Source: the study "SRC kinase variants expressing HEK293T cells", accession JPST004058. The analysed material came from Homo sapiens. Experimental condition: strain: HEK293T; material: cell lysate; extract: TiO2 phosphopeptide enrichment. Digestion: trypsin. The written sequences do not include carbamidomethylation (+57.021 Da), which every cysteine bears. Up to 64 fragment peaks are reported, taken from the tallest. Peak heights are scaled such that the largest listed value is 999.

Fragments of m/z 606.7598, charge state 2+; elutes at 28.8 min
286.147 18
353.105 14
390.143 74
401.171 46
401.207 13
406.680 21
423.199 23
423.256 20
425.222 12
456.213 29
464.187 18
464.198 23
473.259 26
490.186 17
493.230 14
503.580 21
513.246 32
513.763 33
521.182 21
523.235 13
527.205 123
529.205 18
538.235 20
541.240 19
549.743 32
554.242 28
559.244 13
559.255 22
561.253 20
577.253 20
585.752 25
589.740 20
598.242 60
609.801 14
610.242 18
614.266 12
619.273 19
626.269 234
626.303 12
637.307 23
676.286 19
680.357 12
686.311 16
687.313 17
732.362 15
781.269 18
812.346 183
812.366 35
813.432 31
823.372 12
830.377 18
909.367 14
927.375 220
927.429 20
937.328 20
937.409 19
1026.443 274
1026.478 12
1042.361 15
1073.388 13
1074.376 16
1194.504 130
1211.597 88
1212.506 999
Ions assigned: 1212.506 precursor, 1026.443 y7, 626.269 y4, 927.375 y6, 812.346 y5, 527.205 y3, 390.143 y2, 598.242 precursor-NH3²⁺, 401.171 b4, 406.680 y5²⁺, 464.187 y6²⁺, 686.311 b6, 909.367 y6-H2O, 823.372 b7
Leading candidate: DAVDWVHY(+79.97)K
Conf.: firm
Not ruled out: -
Chemical formula: C53H74N13O18P | Precursor mass error: +3.1 ppm | Bonds covered: 6 of 8 | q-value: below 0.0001 | Taxon: Homo sapiens | Measured neutral mass: 1211.505 Da | Order not fixed by the main ion series: D1-A2, Y8-K9